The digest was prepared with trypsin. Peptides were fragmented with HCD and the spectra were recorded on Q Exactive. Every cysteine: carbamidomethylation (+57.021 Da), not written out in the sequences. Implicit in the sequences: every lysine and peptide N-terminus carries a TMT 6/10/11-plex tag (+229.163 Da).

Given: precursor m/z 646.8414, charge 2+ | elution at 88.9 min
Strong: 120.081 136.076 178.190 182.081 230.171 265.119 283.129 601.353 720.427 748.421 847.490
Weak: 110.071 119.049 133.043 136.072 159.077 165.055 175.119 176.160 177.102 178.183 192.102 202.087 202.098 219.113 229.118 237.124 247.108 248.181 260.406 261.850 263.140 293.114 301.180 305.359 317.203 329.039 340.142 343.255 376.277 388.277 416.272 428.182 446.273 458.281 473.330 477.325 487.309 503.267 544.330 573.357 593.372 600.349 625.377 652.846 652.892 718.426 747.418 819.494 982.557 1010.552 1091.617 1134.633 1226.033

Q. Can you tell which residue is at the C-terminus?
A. Tyrosine, i.e. Y.

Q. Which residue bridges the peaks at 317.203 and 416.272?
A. The gap amounts to 99.069; the matching residue is valine (V) at residue mass 99.068.

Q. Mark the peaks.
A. [(182.081, "y(1)"), (283.129, "y(2)"), (317.203, "b(1)"), (416.272, "b(2)"), (487.309, "b(3)"), (544.330, "b(4)"), (601.353, "b(5)"), (748.421, "b(6)"), (847.490, "b(7)"), (1010.552, "b(8)"), (265.119, "y(2)-H2O"), (428.182, "y(3)-H2O"), (388.277, "a(2)"), (573.357, "a(5)"), (720.427, "a(6)"), (819.494, "a(7)"), (982.557, "a(8)"), (263.140, "int VY"), (120.081, "immonium F"), (136.076, "immonium Y"), (230.171, "cleaved tag")]

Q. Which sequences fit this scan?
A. SVAGGFVYTY
Conf.: 0.99

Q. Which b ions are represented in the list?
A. b1, b2, b3, b4, b5, b6, b7 and b8.